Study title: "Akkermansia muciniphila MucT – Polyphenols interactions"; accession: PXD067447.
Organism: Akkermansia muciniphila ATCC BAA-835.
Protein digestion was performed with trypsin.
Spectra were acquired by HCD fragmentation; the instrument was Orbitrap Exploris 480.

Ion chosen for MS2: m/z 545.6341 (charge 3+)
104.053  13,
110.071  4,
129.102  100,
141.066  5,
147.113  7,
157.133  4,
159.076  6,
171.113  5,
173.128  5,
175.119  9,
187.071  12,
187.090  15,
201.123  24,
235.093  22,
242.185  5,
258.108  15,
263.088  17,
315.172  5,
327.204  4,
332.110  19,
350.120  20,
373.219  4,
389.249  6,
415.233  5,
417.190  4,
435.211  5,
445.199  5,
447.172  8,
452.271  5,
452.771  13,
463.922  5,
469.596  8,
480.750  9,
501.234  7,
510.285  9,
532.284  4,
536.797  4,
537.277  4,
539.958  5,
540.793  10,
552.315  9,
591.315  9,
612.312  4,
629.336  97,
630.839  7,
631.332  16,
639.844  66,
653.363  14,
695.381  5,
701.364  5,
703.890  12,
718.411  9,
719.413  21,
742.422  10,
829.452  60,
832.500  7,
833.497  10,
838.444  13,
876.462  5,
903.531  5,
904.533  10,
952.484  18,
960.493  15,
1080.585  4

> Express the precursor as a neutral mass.
1633.880 Da, obtained as 3 × (m/z − 1.00728).

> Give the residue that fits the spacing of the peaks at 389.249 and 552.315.
The gap equals 163.066 and corresponds to tyrosine (Y), which has a residue mass of 163.063.

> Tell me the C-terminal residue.
Arginine, symbol R.

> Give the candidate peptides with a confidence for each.
DLKPTKNGQTYTIR
Probability correct: 99%
Next best: none found

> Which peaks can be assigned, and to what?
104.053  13 n/a,
110.071  4 n/a,
129.102  100 n/a,
141.066  5 n/a,
147.113  7 n/a,
157.133  4 n/a,
159.076  6 n/a,
171.113  5 n/a,
173.128  5 n/a,
175.119  9 y1,
187.071  12 n/a,
187.090  15 n/a,
201.123  24 a2,
235.093  22 n/a,
242.185  5 n/a,
258.108  15 n/a,
263.088  17 n/a,
315.172  5 n/a,
327.204  4 KPT internal,
332.110  19 n/a,
350.120  20 n/a,
373.219  4 n/a,
389.249  6 y3,
415.233  5 n/a,
417.190  4 n/a,
435.211  5 n/a,
445.199  5 n/a,
447.172  8 n/a,
452.271  5 n/a,
452.771  13 n/a,
463.922  5 n/a,
469.596  8 y12 3+,
480.750  9 n/a,
501.234  7 n/a,
510.285  9 n/a,
532.284  4 y9-NH3 2+,
536.797  4 n/a,
537.277  4 n/a,
539.958  5 p-NH3 3+,
540.793  10 y9 2+,
552.315  9 y4,
591.315  9 y10 2+,
612.312  4 n/a,
629.336  97 n/a,
630.839  7 y11-H2O 2+,
631.332  16 y11-NH3 2+,
639.844  66 y11 2+,
653.363  14 y5,
695.381  5 y12-NH3 2+,
701.364  5 n/a,
703.890  12 y12 2+,
718.411  9 n/a,
719.413  21 n/a,
742.422  10 n/a,
829.452  60 n/a,
832.500  7 n/a,
833.497  10 n/a,
838.444  13 y7,
876.462  5 n/a,
903.531  5 n/a,
904.533  10 n/a,
952.484  18 y8,
960.493  15 n/a,
1080.585  4 y9
Probably mixed in: MMSIPNRDK [z=2] - y1 147.113; b2 263.088; b3 350.120; y5 629.336; y6 742.422; y7 829.452; y8 960.493